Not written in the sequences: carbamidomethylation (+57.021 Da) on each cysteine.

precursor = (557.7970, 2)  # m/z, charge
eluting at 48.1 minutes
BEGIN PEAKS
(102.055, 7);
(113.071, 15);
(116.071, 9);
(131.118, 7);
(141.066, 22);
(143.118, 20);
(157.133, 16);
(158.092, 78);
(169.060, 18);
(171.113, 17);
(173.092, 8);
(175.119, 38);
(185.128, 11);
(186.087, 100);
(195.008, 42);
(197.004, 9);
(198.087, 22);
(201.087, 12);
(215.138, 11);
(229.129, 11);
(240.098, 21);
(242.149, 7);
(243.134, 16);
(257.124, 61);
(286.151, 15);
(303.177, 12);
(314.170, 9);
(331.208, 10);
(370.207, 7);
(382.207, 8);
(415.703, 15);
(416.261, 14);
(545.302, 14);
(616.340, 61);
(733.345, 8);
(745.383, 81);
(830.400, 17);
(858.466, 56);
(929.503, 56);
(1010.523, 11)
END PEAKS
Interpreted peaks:
- 175.119: y1
- 303.177: y2
- 416.261: y3
- 545.302: y4
- 616.340: y5
- 745.383: y6
- 858.466: y7
- 929.503: y8
- 186.087: b2
- 257.124: b3
- 370.207: b4
- 286.151: y2-NH3
- 169.060: b2-NH3
- 240.098: b3-NH3
- 158.092: a2
- 229.129: a3
- 157.133: internal-AL-CO
- 173.092: internal-EA-CO
- 185.128: internal-AL
- 201.087: internal-EA
- 215.138: internal-LE-CO
- 242.149: internal-LQ
- 243.134: internal-LE
- 314.170: internal-ALE
- 102.055: immonium E
Rank 1: NAALEAELQR
Estimated probability: 99%
Runners-up: n/a
Theoretical neutral mass: 1113.5778 Da; Cleavages seen: 8 of 9; Protein's organism: Brugia malayi; Order not fixed by the main ion series: N1-A2

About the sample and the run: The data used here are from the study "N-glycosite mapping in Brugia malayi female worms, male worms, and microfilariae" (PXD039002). Sampled organism(s): Brugia malayi. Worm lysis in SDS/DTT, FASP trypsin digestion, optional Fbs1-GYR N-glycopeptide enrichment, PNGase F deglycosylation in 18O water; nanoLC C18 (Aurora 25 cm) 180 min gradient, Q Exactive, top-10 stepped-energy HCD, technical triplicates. Peptides were generated by digestion with trypsin. Mass spectrometer: Q Exactive. Fragmentation method: HCD.